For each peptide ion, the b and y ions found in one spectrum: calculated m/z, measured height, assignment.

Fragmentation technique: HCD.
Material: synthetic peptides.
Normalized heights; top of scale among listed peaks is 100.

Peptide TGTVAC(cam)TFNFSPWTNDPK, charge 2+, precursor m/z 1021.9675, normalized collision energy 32
147.1128 8 y1
159.0764 11 b2
244.1656 100 y2
260.1241 51 b3
359.1925 21 y3
430.2296 15 b5
473.2354 21 y4
574.2831 39 y5
590.2603 4 b6
691.3079 3 b7
760.3624 10 y6
838.3763 1 b8
857.4152 97 y7
944.4472 59 y8
952.4193 2 b9
1091.5156 29 y9
1099.4877 4 b10
1205.5586 27 y10
1352.6270 24 y11
1453.6747 20 y12
1613.7053 17 y13
1684.7424 14 y14

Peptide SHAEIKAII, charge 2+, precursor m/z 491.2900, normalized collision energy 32
132.1019 10 y1
225.0982 100 b2
245.1860 14 y2
296.1353 22 b3
333.6821 2 b6^2
369.2007 27 b7^2
425.1779 35 b4
425.7427 15 b8^2
444.3181 7 y4
447.7740 14 y8^2
538.2620 34 b5
557.4021 3 y5
666.3569 13 b6
686.4447 2 y6
737.3940 31 b7
757.4818 11 y7
850.4781 5 b8

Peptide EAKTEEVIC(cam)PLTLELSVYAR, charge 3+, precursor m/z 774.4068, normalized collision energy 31
175.1190 29 y1
201.0870 5 b2
246.1561 10 y2
329.1819 4 b3
409.2194 28 y3
508.2878 24 y4
530.7526 15 b9^2
559.2722 5 b5
579.2790 5 b10^2
595.3198 79 y5
631.3611 29 y11^2
635.8210 5 b11^2
686.3448 17 b12^2
708.4039 74 y6
711.3765 12 y12^2
787.3832 5 b7
807.4082 6 b14^2
837.4465 100 y7
900.4673 79 b8
950.5306 77 y8
1051.5782 98 y9
1060.4979 62 b9
1164.6624 12 y10
1261.7151 50 y11
1270.6348 9 b11
1371.6825 8 b12

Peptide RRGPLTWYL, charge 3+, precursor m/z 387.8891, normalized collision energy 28
132.1019 54 y1
290.6875 7 b5^2
295.1652 7 y2
313.2095 1 b2
341.2114 34 b6^2
370.2310 5 b3
434.2510 100 b7^2
515.7827 58 b8^2
681.4155 6 b6
867.4948 14 b7